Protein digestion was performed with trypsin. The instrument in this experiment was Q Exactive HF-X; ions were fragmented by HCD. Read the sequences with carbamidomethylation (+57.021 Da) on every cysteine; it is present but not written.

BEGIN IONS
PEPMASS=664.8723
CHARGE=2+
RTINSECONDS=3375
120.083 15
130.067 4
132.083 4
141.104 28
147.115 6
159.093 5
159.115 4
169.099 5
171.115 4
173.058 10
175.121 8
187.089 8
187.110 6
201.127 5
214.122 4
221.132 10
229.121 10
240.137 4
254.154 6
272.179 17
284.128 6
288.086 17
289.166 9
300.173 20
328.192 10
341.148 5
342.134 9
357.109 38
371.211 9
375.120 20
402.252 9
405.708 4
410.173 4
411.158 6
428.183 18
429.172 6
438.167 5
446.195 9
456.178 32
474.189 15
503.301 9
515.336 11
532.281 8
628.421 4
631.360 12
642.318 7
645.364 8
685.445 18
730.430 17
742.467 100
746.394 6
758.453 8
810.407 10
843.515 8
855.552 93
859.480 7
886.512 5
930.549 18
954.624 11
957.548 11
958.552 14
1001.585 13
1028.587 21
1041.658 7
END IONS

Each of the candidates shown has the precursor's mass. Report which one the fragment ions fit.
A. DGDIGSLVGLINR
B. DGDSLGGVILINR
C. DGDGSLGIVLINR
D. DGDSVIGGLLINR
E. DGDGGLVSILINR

D. Matching the b and y ions to the spectrum gives 7 for A, 10 for B, 7 for C, 14 for D and 8 for E.

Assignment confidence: high, 99%
Peak identities: internal SV-CO 159.115, internal SV-H2O 169.099, internal IG 171.115, b2 173.058, y1 175.121, internal SV 187.110, b3 288.086, y2 289.166, b4-H2O 357.109, b4 375.120, y3 402.252, a5 446.195, b5-H2O 456.178, b5 474.189, y4 515.336, y5 628.421, y6 685.445, y7 742.467, y8 855.552, y9 954.624, y10 1041.658
Probable co-eluting peptide: LWAAQLINAAEK/2 at m/z 664.38, with y1 147.115, b2 300.173, b3 371.211, y5 532.281, y6 645.364, y7 758.453, y8 886.512, y9 957.548, y10 1028.587